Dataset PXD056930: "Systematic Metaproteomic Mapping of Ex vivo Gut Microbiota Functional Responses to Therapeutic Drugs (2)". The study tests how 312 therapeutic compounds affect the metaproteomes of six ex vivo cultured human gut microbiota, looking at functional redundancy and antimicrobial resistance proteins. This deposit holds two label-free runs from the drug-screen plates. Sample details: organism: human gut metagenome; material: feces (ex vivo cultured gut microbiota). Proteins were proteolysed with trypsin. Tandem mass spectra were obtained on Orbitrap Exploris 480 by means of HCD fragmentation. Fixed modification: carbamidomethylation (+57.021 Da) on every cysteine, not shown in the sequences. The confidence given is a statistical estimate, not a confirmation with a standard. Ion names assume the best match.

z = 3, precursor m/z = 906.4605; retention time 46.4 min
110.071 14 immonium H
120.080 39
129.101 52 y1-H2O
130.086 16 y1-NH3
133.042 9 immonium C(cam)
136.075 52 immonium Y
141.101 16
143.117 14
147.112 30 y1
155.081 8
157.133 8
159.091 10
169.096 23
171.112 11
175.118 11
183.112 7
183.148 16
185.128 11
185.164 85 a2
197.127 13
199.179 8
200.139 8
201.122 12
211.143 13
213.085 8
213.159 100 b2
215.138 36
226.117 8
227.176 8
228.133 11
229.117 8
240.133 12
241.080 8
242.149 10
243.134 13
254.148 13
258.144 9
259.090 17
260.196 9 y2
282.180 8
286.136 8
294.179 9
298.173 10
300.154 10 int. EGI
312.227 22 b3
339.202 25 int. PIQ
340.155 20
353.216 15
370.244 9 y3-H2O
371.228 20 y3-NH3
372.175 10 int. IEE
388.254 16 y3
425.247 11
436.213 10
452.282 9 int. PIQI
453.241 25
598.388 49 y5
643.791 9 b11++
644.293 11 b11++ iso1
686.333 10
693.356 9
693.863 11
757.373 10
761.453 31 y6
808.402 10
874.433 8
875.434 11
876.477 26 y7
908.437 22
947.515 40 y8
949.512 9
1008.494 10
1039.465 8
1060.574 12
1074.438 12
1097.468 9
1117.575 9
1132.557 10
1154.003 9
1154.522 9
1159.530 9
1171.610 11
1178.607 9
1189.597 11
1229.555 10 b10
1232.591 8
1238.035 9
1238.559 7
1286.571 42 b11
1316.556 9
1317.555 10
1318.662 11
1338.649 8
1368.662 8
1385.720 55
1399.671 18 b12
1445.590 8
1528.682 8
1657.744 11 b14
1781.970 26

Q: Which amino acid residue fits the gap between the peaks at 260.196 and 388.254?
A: The interval measures 128.058 and matches glutamine (Q), residue mass 128.059.

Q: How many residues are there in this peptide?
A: Residues: 23.

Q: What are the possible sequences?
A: IVVVYNHDCEGIEELADYPIQIK, 0.90

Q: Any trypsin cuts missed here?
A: Missed cleavages: none.

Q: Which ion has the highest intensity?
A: The signal at m/z 213.159 corresponds to b2, namely the first 2 residues (IV), charge 1+.

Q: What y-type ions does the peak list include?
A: y1, y2, y3, y5, y6, y7 and y8.

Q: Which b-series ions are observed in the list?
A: b2, b3, b10, b11, b12 and b14.